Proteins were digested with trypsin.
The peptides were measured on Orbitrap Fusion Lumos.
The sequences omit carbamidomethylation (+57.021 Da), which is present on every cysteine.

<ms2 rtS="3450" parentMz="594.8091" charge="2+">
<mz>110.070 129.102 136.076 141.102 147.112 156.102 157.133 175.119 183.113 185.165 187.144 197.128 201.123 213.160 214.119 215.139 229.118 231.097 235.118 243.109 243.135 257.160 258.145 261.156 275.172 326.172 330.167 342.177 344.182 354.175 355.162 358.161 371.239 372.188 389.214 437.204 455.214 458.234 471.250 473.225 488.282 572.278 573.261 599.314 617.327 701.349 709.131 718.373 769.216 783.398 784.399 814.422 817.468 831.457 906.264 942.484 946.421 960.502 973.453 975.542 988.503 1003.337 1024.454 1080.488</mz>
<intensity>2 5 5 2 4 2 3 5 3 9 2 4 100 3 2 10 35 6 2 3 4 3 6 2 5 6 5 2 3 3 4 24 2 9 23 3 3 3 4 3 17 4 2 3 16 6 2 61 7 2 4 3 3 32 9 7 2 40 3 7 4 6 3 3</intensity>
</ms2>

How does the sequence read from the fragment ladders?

Taking the precursor at m/z 594.8091 with its charge of 2+, we get a neutral mass of 1187.604 Da.

y series, C-terminal end first, starting from the mass of water plus a proton (19.018):
y1 147.112: +128.094 = K
y2 275.172: +128.060 = Q
y3 389.214: +114.042 = N
y4 488.282: +99.068 = V
y5 617.327: +129.045 = E
y6 718.373: +101.046 = T
y7 831.457: +113.084 = L/I
y8 960.502: +129.045 = E
Intact peptide (MH+) less the final y ion: 228.11 = a gap, perhaps D + L/I, or E + V, or M + P

From the N-terminus, the b series, with one proton (1.007) as its origin:
b2 229.118: +228.111 = a gap, perhaps D + L/I, or E + V, or M + P
b3 358.161: +129.043 = E
b4 471.250: +113.089 = L/I

Together the steps give (228.111 Da)ELTEVNQK, with each open stretch written as its mass. Leu and Ile weigh the same, so both are written L.

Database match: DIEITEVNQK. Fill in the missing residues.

DI accounts for the 228.111 gap (calc. 228.111).
The peptide's calculated mass is 1187.603 Da.

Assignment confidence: 0.99
Ions assigned:
147.112: y1+ +K
275.172: y2+ +Q
389.214: y3+ +N
488.282: y4+ +V
617.327: y5+ +E
718.373: y6+ +T
831.457: y7+ +I
960.502: y8+ +E
229.118: b2+ +DI
358.161: b3+ +E
471.250: b4+ +I
129.102: y1-H2O+
257.160: y2-H2O+
258.145: y2-NH3+
372.188: y3-NH3+
599.314: y5-H2O+
942.484: y8-H2O+
201.123: a2+
330.167: a3+
187.144: internal IT-CO
197.128: internal IT-H2O
214.119: internal VN
215.139: internal IT
231.097: internal TE
243.109: internal NQ
243.135: internal IE
326.172: internal EIT-H2O
342.177: internal VNQ
344.182: internal EIT
473.225: internal EITE